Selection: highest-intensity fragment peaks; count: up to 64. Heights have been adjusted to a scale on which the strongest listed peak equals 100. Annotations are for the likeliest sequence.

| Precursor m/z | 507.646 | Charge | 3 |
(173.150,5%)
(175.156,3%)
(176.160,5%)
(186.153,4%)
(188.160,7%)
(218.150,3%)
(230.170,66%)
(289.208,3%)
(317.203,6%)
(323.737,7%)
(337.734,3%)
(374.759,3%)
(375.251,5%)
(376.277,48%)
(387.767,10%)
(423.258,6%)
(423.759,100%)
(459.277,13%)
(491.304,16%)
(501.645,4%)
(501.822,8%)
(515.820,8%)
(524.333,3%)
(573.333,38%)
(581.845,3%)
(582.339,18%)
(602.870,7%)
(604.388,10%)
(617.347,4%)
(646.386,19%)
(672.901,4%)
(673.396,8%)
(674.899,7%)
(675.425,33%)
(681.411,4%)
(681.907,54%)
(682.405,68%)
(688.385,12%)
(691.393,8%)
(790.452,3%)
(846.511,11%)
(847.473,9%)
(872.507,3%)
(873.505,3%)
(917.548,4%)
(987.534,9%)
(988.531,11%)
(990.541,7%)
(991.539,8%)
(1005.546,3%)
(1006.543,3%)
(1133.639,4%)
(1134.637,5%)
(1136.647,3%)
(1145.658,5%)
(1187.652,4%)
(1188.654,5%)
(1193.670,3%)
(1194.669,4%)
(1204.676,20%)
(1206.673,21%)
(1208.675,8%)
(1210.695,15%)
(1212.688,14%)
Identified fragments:
* 376.277 = y1 +K(+229.16)
* 491.304 = y2 +D
* 604.388 = y3 +L
* 675.425 = y4 +A
* 790.452 = y5 +D
* 847.473 = y6 +G
* 602.870 = y7^2+ +K(+229.16)
* 317.203 = b1 +(+229.16)-S
* 337.734 = b2^2+ +K(+229.16)
* 846.511 = b4 +GD
* 423.759 = b4^2+
* 917.548 = b5 +A
* 459.277 = b5^2+
* 515.820 = b6^2+ +L
* 1145.658 = b7 +D
* 573.333 = b7^2+
* 289.208 = a1
* 501.645 = p-H2O^3+
* 230.170 = tag ion
Peptide candidates:
1. (+229.16)-SK(+229.16)GDALDK(+229.16)	0.99
Modified residues: a TMT 6/10/11-plex tag on the N-terminus, a TMT 6/10/11-plex tag on K2 and a TMT 6/10/11-plex tag on K8
Elemental formula: C58[13C]12H120N13[15N]3O20
Explained intensity: 47%
Backbone bonds with an ion: 7 of 7
Protein: BAR/IMD domain-containing adapter protein 2 (Baiap2, Q6GMN2)

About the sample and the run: Source organism: Rattus norvegicus. The sample: material: whole brain. Proteolytic enzyme: trypsin. Instrument used: Orbitrap Fusion. Fragmentation used: HCD.